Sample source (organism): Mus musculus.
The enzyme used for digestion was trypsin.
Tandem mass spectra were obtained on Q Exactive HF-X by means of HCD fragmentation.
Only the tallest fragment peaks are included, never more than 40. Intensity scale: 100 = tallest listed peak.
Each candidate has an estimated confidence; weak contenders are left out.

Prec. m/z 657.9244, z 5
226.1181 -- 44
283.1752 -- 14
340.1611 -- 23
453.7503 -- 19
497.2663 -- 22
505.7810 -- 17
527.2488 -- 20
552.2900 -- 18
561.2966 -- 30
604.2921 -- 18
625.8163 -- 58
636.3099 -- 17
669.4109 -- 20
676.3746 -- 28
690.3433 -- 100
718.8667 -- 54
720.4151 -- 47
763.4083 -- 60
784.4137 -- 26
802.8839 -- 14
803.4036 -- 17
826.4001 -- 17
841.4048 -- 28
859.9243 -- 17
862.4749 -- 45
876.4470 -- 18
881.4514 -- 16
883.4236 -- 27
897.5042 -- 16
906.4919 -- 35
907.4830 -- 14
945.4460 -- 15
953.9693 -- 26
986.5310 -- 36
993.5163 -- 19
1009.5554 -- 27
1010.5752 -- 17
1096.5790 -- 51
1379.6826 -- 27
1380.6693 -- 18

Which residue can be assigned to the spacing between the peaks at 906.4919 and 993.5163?
The interval measures 87.0244 and matches serine (S), residue mass 87.0320.

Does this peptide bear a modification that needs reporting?
None.

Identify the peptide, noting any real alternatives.
HVRDVIWSQEEPQNMGPWSFVSPRFEK (secure)

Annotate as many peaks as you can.
226.1181: int PQ
340.1611: int PQN
453.7503: b7++
497.2663: b8++
552.2900: b9-H2O++
561.2966: b9++
625.8163: b10++
636.3099: b16+++
676.3746: y5
690.3433: b11++
718.8667: y12++
720.4151: b6
763.4083: y6
802.8839: b13++
841.4048: y14++
859.9243: b14++
862.4749: y7
906.4919: b7
945.4460: b16-NH3++
953.9693: y16++
993.5163: b8
1009.5554: y8
1096.5790: y9
1379.6826: b11
1380.6693: y23-H2O++